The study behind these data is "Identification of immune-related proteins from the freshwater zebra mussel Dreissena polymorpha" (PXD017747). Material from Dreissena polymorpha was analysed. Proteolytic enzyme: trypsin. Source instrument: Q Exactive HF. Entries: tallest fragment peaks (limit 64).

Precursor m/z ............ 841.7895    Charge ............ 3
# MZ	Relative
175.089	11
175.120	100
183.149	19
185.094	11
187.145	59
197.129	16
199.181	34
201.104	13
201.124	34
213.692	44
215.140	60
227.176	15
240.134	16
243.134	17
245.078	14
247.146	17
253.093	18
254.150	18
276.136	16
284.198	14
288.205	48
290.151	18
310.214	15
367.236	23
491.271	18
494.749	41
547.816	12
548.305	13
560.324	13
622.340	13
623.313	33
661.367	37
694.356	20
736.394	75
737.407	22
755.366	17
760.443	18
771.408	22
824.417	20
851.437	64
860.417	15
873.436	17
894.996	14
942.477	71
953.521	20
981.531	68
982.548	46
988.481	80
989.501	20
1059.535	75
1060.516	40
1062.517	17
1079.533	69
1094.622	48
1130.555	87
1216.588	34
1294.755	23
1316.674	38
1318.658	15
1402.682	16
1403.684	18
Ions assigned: y1 = 175.120; a2 = 199.181; int LS = 201.124; int LE-CO = 215.140; b2 = 227.176; int LE = 243.134; int HD = 253.093; b9++ = 491.271; y8++ = 494.749; b10++ = 547.816; y5 = 623.313; y6 = 736.394; b7 = 771.408; y7 = 851.437; b9 = 981.531; y8 = 988.481; y9 = 1059.535; b10 = 1094.622; y10 = 1130.555; b12 = 1294.755; y12 = 1316.674
Best candidate: LLEGSRDPLILSVAAHDIGEYVR
Chance of being right: 99%
Theoretical neutral mass: 2522.3493 Da
Error: -1.0 ppm
Intensity explained: 50%
Backbone bonds with an ion: 13 of 22
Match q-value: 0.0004
From protein: ATPase V1 complex subunit H C-terminal domain-containing protein (DPMN_183171, A0A9D4I3D5)
Protein positions: 450-472
Observed mass: 2522.347 Da
Residues the ladder does not order: E3-D7, P8-L9, G19-V22